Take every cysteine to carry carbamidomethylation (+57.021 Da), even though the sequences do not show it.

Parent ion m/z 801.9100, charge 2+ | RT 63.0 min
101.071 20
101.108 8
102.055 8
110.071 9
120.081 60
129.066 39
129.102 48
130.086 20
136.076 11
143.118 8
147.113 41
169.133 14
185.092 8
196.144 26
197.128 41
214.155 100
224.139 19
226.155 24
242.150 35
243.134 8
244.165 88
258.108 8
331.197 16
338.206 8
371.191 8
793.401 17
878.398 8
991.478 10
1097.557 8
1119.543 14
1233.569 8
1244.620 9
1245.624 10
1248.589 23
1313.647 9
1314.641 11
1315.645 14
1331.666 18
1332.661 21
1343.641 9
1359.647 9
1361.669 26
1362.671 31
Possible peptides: no confident match
Neutral mass: 1601.805 Da

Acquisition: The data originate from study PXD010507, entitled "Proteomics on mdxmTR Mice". Taxon: Mus musculus. Conditions of this sample: strain: mdxmTR; material: skeletal muscle. Cleaved with trypsin. The mass spectrometer was Q Exactive.